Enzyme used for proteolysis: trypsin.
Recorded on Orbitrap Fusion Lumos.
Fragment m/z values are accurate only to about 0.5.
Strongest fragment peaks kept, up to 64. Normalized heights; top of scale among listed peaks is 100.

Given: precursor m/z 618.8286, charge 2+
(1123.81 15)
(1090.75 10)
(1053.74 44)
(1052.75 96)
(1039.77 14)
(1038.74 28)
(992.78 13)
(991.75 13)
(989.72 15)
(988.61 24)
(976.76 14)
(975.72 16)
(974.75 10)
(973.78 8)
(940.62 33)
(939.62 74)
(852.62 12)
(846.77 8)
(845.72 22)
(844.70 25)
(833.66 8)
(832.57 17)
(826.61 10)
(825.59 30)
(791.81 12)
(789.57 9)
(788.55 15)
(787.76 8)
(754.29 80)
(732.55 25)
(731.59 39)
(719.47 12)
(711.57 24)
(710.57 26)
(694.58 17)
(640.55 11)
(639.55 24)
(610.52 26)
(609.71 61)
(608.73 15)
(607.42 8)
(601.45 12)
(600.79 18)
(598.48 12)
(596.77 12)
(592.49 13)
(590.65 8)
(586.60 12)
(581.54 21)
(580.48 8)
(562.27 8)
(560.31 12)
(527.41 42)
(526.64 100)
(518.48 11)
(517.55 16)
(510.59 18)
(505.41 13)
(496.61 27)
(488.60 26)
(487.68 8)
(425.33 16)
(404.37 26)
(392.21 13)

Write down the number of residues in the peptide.
The peptide has 11 residues.

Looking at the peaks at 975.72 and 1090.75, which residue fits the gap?
The distance between the peaks is 115.03, which fits the residue mass of aspartate (D), 115.03.

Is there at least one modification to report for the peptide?
No, none to report.

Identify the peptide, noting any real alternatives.
- LALNDAITYDK (firm)

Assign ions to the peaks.
| m/z | ion |
|---|---|
| 425.33 | y3 |
| 580.48 | b6-H2O |
| 598.48 | b6 |
| 609.71 | p-H2O²⁺ |
| 639.55 | y5 |
| 640.55 | y5+i |
| 694.58 | b7-NH3 |
| 710.57 | y6 |
| 825.59 | y7 |
| 826.61 | y7+i |
| 939.62 | y8 |
| 940.62 | y8+i |
| 975.72 | b9 |
| 1052.75 | y9 |
| 1053.74 | y9+i |
| 1090.75 | b10 |
| 1123.81 | y10 |

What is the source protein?
Plant heme peroxidase family profile domain-containing protein (SELMODRAFT_133248, D8T6U6), residues 46 to 56; the same sequence is also encoded elsewhere (other genes: 1).

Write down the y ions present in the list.
y3, y5, y6, y7, y8, y9 and y10.